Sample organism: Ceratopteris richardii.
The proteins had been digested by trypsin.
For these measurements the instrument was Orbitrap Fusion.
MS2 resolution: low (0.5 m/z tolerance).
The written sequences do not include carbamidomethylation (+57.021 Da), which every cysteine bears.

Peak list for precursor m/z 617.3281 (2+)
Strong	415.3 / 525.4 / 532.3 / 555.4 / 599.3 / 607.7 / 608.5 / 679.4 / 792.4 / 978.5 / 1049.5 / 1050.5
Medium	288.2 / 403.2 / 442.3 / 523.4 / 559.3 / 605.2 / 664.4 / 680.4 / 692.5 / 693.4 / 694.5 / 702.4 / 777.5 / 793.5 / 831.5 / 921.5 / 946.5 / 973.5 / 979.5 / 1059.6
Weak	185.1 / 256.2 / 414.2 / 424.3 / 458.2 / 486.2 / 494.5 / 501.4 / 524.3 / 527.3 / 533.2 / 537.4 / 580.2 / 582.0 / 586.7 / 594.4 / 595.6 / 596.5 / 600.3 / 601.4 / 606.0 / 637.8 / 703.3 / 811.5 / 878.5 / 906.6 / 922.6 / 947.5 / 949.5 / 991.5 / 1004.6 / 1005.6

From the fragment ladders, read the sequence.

The 2+ precursor at m/z 617.3281 corresponds to a neutral mass of 1232.642 Da.

y ions read from the C-terminal end; the starting point is water plus a proton (19.018):
y2 288.2: +269.2 = a gap that may be L/I + R (this step gives no order)
y3 403.2: +115.0 = D
y4 532.3: +129.1 = E
y5 679.4: +147.1 = F
y6 792.4: +113.0 = L/I
y7 921.5: +129.1 = E
y8 978.5: +57.0 = G
y9 1049.5: +71.0 = A
From: last y ion; to: whole peptide (MH+); difference: 184.1 = a gap that may be A + L/I, or P + S (this step gives no order)

For the b series, read from the N-terminus and start from a proton (1.007):
b2 185.1: +184.1 = a gap that may be A + L/I, or P + S (this step gives no order)
b3 256.2: +71.1 = A
b(n) 442.3: +186.1 = a gap that may be W, or A + D, or E + G, or S + V (this step gives no order)
b(n) 555.4: +113.1 = L/I
b(n) 702.4: +147.0 = F
b(n) 831.5: +129.1 = E
b(n) 946.5: +115.0 = D
b(n) 1059.6: +113.1 = L/I
(MH+ - H2O) less the final b ion: 156.0 = R

So far the sequence reads <184.1>AGELFEDLR, with masses in place of the unread parts. Mass does not tell L from I, so L stands for either.

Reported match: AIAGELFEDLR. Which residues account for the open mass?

AI accounts for the 184.1 gap (calc. 184.121).
Total: 1232.640 Da calculated, 1232.642 Da from the precursor.

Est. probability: 0.99
Peak labels: {"185.1": "b2", "256.2": "b3", "288.2": "y2", "403.2": "y3", "414.2": "a5", "424.3": "b5-H2O", "442.3": "b5", "525.4": "y9++", "527.3": "a6", "532.3": "y4", "533.2": "y4 isotope", "537.4": "b6-H2O", "555.4": "b6", "582.0": "y10++", "679.4": "y5", "680.4": "y5 isotope", "702.4": "b7", "703.3": "b7 isotope", "792.4": "y6", "793.5": "y6 isotope", "831.5": "b8", "921.5": "y7", "922.6": "y7 isotope", "946.5": "b9", "947.5": "b9 isotope", "978.5": "y8", "979.5": "y8 isotope", "1049.5": "y9", "1050.5": "y9 isotope", "1059.6": "b10"}